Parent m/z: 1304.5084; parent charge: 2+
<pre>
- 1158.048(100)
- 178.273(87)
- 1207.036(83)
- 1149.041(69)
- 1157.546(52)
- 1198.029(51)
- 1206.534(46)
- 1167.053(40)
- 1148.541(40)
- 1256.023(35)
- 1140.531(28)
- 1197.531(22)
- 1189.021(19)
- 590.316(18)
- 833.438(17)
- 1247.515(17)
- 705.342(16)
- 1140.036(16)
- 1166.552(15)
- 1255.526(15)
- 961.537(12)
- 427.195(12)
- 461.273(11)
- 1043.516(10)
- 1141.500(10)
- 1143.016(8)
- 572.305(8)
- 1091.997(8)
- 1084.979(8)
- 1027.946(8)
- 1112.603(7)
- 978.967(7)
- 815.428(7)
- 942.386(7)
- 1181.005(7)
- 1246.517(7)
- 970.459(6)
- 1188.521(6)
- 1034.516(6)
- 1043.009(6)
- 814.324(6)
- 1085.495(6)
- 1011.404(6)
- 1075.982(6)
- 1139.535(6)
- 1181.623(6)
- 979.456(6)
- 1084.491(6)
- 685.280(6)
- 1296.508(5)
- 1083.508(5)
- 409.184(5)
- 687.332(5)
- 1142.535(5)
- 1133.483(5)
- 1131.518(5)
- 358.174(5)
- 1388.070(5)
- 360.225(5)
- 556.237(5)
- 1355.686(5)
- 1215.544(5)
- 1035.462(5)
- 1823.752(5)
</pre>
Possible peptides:
#1 NDKS(+79.97)EEEQS(+79.97)S(+79.97)SSVKKDETNVK | doubtful, 20%
#2 NDKS(+79.97)EEEQS(+79.97)SSS(+79.97)VKKDETNVK | doubtful, 20%
#3 NDKS(+79.97)EEEQSS(+79.97)SS(+79.97)VKKDETNVK | doubtful, 15%
#4 NDKS(+79.97)EEEQSS(+79.97)S(+79.97)SVKKDETNVK | doubtful, 15%
#5 something else | doubtful, 30%
Localization is not certain.
Labelled peaks, assuming the first: y3+ (360.225), y4+ (461.273), y5+ (590.316), y6+ (705.342), y7+ (833.438), y8+ (961.537), b3+ (358.174), y5-H2O+ (572.305), y6-H2O+ (687.332), y7-H2O+ (815.428), b4-H3PO4+ (427.195), b5-H3PO4+ (556.237), b6-H3PO4+ (685.280), b7-H3PO4+ (814.324), b8-H3PO4+ (942.386), precursor-H3PO4++ (1255.526), precursor-H3PO4++ iso1 (1256.023)

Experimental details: Species in the dataset: Saccharomyces cerevisiae and Homo sapiens. Conditions of this sample: extract: phosphopeptides (Fe(III)-IMAC enrichment). Instrument = Orbitrap Fusion Lumos.